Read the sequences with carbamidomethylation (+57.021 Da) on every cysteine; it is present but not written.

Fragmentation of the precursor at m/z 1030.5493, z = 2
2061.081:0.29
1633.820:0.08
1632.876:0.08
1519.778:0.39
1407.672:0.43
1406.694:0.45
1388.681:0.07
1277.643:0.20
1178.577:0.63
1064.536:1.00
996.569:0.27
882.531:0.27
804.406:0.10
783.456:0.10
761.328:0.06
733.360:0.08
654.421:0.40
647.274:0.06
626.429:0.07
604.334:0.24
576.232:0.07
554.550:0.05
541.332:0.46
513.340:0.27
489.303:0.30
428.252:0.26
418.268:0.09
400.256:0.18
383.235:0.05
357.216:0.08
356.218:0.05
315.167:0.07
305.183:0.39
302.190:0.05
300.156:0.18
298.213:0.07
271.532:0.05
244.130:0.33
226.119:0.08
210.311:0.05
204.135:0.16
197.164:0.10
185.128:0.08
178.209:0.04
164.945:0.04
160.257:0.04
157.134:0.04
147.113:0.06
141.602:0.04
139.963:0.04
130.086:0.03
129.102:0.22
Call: KDALLIEVNPYAEDAITGK
Est. probability: 0.50
Next best: KDALLIEVNPYAEDALTGK [0.50]
Mass alone cannot separate the I and L versions.
Peak labels (top candidate): 129.102: y1-H2O; 130.086: y1-NH3; 147.113: y1; 157.134: int AL-CO; 185.128: int AL; 204.135: y2; 226.119: b2-H2O; 244.130: b2; 298.213: int ALL; 300.156: int DAL; 305.183: y3; 315.167: b3; 356.218: int LIE; 400.256: y4-H2O; 418.268: y4; 428.252: b4; 489.303: y5; 513.340: a5; 541.332: b5; 576.232: int PYAED; 604.334: y6; 626.429: a6; 654.421: b6; 733.360: y7; 783.456: b7; 804.406: y8; 882.531: b8; 996.569: b9; 1064.536: y10; 1178.577: y11; 1277.643: y12; 1388.681: y13-H2O; 1406.694: y13; 1519.778: y14; 1632.876: y15

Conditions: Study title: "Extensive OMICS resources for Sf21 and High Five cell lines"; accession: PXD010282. Species listed for the study: Spodoptera frugiperda and Trichoplusia ni. Experimental condition: strain: High Five; material: cells; extract: tryptic peptides, high pH reversed-phase prefractionated; method: MaxQuant Andromeda peak list, HCD FTMS. Enzyme: trypsin. Fragments with a clear isotope pattern were recalculated as singly charged ions.